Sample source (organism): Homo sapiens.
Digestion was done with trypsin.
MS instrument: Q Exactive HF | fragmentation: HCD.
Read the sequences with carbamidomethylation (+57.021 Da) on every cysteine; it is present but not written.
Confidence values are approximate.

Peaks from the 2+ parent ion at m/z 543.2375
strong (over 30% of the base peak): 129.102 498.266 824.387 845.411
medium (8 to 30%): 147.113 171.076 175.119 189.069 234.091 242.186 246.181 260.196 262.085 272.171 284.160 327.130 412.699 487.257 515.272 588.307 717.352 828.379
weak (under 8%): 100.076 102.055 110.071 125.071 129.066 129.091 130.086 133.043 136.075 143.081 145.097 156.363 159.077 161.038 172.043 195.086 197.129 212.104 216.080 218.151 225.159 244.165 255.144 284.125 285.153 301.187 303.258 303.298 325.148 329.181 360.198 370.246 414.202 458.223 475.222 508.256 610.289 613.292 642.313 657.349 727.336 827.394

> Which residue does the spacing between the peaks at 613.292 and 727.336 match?
A residue mass of 114.043, that of asparagine (N), matches the observed gap of 114.044.

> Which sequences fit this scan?
CTPNDPEPR, 99%

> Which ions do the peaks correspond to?
102.055 = E immonium, 133.043 = a1, 175.119 = y1, 234.091 = a2, 255.144 = y2-NH3, 262.085 = b2, 272.171 = y2, 327.130 = PND internal, 412.699 = y7²⁺, 498.266 = y4, 613.292 = y5, 727.336 = y6, 824.387 = y7

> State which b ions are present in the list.
b2.

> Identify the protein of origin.
Alpha-1-syntrophin (SNTA1, Q13424), residues 226 to 234.

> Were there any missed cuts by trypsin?
No site was missed.

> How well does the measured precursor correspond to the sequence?
The calculated value is m/z 543.2377, and the resulting error is -0.3 ppm.